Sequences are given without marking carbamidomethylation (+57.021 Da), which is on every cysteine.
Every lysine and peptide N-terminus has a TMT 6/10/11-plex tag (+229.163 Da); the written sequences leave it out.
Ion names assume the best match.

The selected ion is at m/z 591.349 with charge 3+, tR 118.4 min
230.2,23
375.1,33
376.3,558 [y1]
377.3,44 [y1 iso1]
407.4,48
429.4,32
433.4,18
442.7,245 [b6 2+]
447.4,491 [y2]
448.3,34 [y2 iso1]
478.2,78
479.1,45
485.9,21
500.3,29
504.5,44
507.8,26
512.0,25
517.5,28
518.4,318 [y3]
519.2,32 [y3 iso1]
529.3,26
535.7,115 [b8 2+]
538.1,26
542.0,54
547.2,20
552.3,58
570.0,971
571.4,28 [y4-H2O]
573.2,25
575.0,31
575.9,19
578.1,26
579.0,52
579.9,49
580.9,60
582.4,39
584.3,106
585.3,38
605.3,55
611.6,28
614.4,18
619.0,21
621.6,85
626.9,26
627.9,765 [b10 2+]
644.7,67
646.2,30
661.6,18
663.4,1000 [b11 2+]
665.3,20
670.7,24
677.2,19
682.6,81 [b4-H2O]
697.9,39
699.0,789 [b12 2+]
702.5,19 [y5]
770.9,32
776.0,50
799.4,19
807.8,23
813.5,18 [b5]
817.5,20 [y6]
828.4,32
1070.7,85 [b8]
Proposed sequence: QVQDLAADLAAAK
Estimated confidence: 0.99
Matched intensity: 64%; Cleavages seen: 7 of 12; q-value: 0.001; Source protein: Uncharacterized protein (PAPYR_7004, A0ABQ8UE11); Organism: Paratrimastix pyriformis

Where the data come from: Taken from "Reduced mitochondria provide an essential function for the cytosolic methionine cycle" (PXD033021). This one is from Paratrimastix pyriformis. Sample conditions: material: cells; tmt channels: differential centrifugation subcellular fractions (LOPIT). The proteins had been digested by trypsin. Spectra were recorded on Orbitrap Fusion using CID fragmentation. The fragment scans are low resolution (about ±0.5 m/z).